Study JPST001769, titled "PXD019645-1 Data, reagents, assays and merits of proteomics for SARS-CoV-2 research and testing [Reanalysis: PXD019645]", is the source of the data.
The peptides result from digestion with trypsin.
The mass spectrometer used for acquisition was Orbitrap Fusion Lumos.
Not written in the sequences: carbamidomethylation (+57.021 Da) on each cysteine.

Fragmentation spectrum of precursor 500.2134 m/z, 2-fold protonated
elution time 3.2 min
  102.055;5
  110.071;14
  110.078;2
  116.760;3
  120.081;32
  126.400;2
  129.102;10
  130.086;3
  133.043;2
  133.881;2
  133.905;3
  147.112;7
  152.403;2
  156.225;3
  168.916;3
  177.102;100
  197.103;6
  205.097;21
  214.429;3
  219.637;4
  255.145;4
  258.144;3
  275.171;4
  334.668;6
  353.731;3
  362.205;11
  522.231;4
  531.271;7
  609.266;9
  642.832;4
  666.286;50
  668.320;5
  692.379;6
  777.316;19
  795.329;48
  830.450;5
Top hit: GFEGSCSQK
Probability correct: 99%
PTMs: only the fixed ones
Formula: C40H62N12O16S
Calculated monoisotopic mass: 998.4127 Da
Mass error: -0.5 ppm
Observed mass: 998.412 Da
Residues whose order the peaks leave open: G1-F2
Assignments:
102.055  immonium E
120.081  immonium F
129.102  y1-H2O
130.086  y1-NH3
133.043  immonium C(cam)
147.112  y1
177.102  a2
205.097  b2
258.144  y2-NH3
275.171  y2
362.205  y3
522.231  y4
609.266  y5
666.286  y6
777.316  y7-H2O
795.329  y7